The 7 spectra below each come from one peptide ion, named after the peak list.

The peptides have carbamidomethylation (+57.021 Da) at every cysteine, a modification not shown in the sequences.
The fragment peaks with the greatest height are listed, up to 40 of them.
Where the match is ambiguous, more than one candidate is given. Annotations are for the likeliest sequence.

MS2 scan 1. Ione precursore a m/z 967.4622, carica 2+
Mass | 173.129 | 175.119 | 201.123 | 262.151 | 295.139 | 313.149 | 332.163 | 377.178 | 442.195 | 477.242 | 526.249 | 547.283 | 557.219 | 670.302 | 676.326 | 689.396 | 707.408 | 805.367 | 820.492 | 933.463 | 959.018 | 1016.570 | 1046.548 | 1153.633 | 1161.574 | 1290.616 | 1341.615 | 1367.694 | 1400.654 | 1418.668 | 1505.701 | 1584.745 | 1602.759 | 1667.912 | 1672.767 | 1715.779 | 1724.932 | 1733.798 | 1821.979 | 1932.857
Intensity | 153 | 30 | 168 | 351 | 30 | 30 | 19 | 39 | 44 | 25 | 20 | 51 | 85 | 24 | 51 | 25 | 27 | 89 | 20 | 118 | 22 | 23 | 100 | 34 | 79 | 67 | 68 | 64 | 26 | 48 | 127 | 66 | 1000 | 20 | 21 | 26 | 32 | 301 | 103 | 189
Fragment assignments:
y(1) +R	175.12
y(2) +S	262.15
y(3) +D	377.18
y(5) +AV	547.28
y(6) +E	676.33
y(7) +E	805.37
y(8) +K	933.46
y(9) +I	1046.55
y(10) +D	1161.57
y(11) +E	1290.62
y(12) +Q	1418.67
y(13) +S	1505.70
y(14) +P	1602.76
y(15) +M	1733.80
b(2) +SI	201.12
b(3) +M	332.16
b(15)	1672.77
y(12)-18	1400.65
y(14)-18	1584.75
y(15)-18	1715.78
a(2)	173.13
internal PSQ-18	295.14
internal PSQ	313.15
internal PSQE	442.20
internal PSQED	557.22
internal PSQEDI	670.30
Interpretation: SIMPSQEDIKEEAVDSR
Match probability: 0.99
Not ruled out: none

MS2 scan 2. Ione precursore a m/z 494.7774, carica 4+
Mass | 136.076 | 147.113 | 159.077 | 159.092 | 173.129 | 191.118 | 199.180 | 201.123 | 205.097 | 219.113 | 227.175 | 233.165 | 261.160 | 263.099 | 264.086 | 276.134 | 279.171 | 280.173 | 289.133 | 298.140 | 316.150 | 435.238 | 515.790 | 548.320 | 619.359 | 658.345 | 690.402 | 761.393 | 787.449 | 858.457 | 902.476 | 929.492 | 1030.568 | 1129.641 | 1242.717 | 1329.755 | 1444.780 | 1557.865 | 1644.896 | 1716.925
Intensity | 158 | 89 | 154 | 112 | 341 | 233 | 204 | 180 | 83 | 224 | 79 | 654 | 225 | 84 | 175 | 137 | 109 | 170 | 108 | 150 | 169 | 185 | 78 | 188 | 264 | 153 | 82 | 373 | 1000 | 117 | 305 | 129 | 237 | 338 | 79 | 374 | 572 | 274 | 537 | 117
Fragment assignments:
y(1) +K	147.11
y(3) +CK	435.24
y(4) +L	548.32
y(5) +A	619.36
y(6) +A	690.40
y(7) +P	787.45
y(8) +D	902.48
y(9) +K	1030.57
y(9)^2	515.79
y(10) +V	1129.64
y(11) +I	1242.72
y(12) +S	1329.76
y(13) +D	1444.78
y(14) +L	1557.87
y(15) +S	1644.90
b(2) +LF	261.16
a(2)	233.17
internal AS	159.08
internal SL-28	173.13
internal FA-28	191.12
internal SL	201.12
internal FA	219.11
internal CK	289.13
internal SLD-18	298.14
internal SLD	316.15
Interpretation: LFASLDSIVKDPAALCKK
Match probability: 0.99
Not ruled out: none

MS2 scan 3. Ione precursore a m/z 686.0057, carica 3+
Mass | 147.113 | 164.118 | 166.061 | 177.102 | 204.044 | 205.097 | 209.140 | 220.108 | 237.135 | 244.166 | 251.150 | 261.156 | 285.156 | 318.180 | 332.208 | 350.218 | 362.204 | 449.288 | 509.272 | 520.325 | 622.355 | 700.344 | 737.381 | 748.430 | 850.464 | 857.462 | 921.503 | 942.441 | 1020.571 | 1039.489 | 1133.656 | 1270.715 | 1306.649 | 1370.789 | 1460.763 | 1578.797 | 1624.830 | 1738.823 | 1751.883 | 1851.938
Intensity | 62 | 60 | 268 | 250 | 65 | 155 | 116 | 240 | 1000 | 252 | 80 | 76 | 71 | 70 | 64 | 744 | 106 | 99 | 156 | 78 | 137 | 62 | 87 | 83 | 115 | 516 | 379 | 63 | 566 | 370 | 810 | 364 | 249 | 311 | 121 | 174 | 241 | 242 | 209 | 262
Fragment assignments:
y(1) +K	147.11
y(2) +P	244.17
y(7)	942.44
y(8) +P	1039.49
y(11) +PGL	1306.65
y(14) +GSK	1578.80
y(15) +C	1738.82
y(16) +L	1851.94
b(2) +GF	205.10
b(3) +L	318.18
a(2)	177.10
Interpretation: GFLCGSKPGLPDCYFLPK
Match probability: 0.90
Not ruled out: none

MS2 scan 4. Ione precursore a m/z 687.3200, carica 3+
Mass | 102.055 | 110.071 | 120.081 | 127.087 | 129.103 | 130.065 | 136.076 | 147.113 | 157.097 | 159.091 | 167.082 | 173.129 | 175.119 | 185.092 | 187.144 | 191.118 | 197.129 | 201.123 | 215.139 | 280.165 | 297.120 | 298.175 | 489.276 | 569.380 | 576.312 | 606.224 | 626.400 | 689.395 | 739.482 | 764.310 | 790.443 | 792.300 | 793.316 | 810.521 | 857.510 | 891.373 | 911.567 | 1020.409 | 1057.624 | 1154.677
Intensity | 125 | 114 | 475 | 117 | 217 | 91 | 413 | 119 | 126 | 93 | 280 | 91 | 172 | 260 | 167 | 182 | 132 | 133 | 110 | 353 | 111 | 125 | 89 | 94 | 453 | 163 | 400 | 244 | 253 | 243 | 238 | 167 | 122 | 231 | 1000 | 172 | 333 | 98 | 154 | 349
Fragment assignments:
y(1) +R	175.12
y(4) +SNL	489.28
y(5) +S	576.31
y(6) +L	689.40
y(7) +T	790.44
b(5)	606.22
b(6) +W	792.30
b(7) +V	891.37
b(8) +E	1020.41
a(6)	764.31
E immonium	102.06
H immonium	110.07
Y immonium	136.08
W immonium	159.09
Interpretation: [Gln->pyro-Glu]-QDHNQWVESYTLSSNLR
Match probability: 0.99
Not ruled out: none

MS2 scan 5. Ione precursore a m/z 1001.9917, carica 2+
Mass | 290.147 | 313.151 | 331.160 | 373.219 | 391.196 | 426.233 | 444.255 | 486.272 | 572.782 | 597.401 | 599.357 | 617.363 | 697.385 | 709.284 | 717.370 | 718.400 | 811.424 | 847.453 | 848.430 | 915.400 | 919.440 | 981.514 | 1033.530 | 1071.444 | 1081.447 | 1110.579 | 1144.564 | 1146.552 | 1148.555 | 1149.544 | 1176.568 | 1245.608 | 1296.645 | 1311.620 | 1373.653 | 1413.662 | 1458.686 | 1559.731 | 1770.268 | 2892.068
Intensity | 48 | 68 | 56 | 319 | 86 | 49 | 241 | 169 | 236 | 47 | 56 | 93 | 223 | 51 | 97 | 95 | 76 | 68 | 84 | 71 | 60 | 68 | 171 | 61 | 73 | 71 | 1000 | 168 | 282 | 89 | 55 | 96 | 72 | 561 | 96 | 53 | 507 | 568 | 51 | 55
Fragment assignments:
y(6)	718.40
y(7) +E	847.45
y(8) +W	1033.53
y(9) +D	1148.56
y(10) +Y	1311.62
y(11) +F	1458.69
y(12) +T	1559.73
b(4)	331.16
b(4)-18	313.15
b(5)-18	426.23
Interpretation: SVSGLTFYDWESTELIR
Match probability: 0.98
Not ruled out: none

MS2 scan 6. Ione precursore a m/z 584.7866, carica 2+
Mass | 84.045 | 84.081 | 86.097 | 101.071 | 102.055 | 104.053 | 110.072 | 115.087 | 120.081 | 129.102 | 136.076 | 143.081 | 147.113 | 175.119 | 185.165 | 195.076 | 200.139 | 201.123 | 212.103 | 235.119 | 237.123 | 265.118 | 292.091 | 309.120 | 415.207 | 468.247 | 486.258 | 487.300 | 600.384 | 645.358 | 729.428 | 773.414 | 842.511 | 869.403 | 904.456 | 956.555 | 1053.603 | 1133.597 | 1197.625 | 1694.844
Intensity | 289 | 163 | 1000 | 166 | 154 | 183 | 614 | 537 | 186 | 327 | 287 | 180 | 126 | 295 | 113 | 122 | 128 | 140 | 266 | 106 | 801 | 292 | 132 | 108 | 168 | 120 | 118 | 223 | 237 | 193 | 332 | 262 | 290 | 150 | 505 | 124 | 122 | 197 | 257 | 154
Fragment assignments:
y(1) +R	175.12
y(5)	645.36
y(6) +Q	773.41
y(7) +M	904.46
b(2) +TY	265.12
a(2)	237.12
E-18 immonium	84.05
L/I immonium	86.10
Q immonium	101.07
E immonium	102.06
M immonium	104.05
Y immonium	136.08
Interpretation: TYMQEVLER
Match probability: 0.99
Not ruled out: none

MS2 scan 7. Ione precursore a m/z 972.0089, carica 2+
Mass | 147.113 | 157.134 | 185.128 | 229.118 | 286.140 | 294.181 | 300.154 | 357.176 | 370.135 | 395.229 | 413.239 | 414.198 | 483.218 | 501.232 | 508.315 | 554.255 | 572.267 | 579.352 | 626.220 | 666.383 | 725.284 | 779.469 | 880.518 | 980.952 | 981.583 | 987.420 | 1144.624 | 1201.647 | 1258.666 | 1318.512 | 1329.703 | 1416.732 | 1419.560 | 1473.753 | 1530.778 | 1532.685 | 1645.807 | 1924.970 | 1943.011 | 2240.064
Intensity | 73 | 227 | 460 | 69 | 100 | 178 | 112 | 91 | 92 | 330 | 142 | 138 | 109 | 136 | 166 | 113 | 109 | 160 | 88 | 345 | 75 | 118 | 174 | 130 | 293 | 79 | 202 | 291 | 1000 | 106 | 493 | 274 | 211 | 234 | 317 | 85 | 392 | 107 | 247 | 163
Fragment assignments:
y(1) +K	147.11
y(2) +F	294.18
y(3) +T	395.23
y(4) +L	508.32
y(5) +A	579.35
y(6) +S	666.38
y(7) +L	779.47
y(8) +T	880.52
y(10) +YT	1144.62
y(11) +G	1201.65
y(12) +G	1258.67
y(13) +A	1329.70
y(14) +S	1416.73
y(15) +G	1473.75
y(16) +G	1530.78
y(17) +D	1645.81
b(2) +LA	185.13
b(4) +ID	413.24
a(2)	157.13
precursor	1943.01
internal ID	229.12
internal IDG	286.14
internal AID	300.15
internal AIDG	357.18
Interpretation: LAIDGGSAGGYTTLSALTFK
Match probability: 0.99
Not ruled out: none

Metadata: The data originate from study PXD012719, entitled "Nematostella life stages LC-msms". The sample originates from Nematostella vectensis. Digestion protease: trypsin. Tandem mass spectra were obtained on Q Exactive. Fragments with a clear isotope pattern were recalculated as singly charged ions.